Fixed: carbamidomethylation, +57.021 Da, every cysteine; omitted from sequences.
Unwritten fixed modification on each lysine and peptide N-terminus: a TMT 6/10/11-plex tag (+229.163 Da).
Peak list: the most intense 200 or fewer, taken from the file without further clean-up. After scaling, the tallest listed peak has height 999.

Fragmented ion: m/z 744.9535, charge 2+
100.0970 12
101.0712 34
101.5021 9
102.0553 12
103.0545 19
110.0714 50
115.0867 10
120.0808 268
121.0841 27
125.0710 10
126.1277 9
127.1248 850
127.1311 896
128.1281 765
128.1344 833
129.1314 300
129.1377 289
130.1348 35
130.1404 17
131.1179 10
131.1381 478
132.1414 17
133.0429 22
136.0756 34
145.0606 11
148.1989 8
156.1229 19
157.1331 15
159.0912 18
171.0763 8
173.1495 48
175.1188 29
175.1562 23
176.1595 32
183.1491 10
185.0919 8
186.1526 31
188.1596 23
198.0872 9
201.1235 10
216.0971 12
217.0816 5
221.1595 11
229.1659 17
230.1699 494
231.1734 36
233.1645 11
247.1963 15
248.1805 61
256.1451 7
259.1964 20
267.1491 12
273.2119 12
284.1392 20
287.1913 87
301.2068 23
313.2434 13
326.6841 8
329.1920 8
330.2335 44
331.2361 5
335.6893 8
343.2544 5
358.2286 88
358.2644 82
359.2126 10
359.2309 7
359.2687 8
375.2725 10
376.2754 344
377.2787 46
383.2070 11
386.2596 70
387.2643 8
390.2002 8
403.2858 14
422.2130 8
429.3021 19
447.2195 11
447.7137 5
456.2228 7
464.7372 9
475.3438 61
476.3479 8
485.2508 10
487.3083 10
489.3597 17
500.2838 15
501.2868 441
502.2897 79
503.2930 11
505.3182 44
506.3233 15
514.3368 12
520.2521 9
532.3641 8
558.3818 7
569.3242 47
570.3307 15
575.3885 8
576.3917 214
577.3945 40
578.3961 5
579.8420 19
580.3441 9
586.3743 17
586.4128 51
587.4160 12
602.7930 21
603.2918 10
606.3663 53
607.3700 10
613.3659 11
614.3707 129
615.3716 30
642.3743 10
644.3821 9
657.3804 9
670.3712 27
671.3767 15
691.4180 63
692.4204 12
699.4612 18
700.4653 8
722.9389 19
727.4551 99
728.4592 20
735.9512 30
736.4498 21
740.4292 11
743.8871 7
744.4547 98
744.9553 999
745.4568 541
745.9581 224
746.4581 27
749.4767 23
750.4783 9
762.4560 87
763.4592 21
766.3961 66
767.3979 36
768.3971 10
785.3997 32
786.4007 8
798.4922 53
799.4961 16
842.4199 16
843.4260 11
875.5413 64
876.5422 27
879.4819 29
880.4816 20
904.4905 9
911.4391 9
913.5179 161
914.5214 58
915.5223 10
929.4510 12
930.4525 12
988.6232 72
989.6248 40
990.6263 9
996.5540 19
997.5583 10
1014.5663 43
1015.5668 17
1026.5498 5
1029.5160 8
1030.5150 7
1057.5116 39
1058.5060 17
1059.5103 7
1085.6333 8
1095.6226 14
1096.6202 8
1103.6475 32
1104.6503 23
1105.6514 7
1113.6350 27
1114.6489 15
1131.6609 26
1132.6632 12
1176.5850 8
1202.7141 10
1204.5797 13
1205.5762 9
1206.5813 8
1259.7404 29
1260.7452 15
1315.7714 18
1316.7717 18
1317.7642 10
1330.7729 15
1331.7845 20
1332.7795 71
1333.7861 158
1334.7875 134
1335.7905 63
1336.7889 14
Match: GVDILADTVK 0.99
Monoisotopic mass: 1487.8965 Da | Mass error: -2.7 ppm | Matched intensity: 77% | Cleavages seen: 9 of 9
Assigned peaks: reporter (126.1277), reporter (127.1248), reporter (127.1311), reporter (128.1281), reporter (128.1344), reporter (129.1314), reporter (129.1377), reporter (130.1348), reporter (130.1404), reporter (131.1381), reporter 13C (132.1414), int(TV) (201.1235), int(DT) (217.0816), tag ion (230.1699), tag ion 13C (231.1734), a1 (259.1964), b1 (287.1913), a2 (358.2644), a2 13C (359.2687), y1 (376.2754), y1 13C (377.2787), b2 (386.2596), b2 13C (387.2643), y2 (475.3438), y2 13C (476.3479), b3 (501.2868), b3 13C (502.2897), b3 13C2 (503.2930), y3-H2O (558.3818), y3 (576.3917), y3 13C (577.3945), y3 13C2 (578.3961), a4 (586.3743), b4 (614.3707), b4 13C (615.3716), y4 (691.4180), y4 13C (692.4204), a5 (699.4612), a5 13C (700.4653), b5 (727.4551), b5 13C (728.4592), prec-H2O++ (735.9512), prec-H2O++ 13C (736.4498), prec++ (744.9553), prec++ 13C (745.4568), prec++ 13C2 (745.9581), prec++ 13C3 (746.4581), y5 (762.4560), y5 13C (763.4592), b6 (798.4922), b6 13C (799.4961), y6 (875.5413), y6 13C (876.5422), b7 (913.5179), b7 13C (914.5214), b7 13C2 (915.5223), y7 (988.6232), y7 13C (989.6248), y7 13C2 (990.6263), b8-H2O (996.5540), b8-H2O 13C (997.5583), b8 (1014.5663), b8 13C (1015.5668), y8-H2O (1085.6333), b9-H2O (1095.6226), b9-H2O 13C (1096.6202), y8 (1103.6475), y8 13C (1104.6503), y8 13C2 (1105.6514), b9 (1113.6350), y9 (1202.7141)

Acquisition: The digesting enzyme was trypsin. Run on Q Exactive, fragmented with HCD.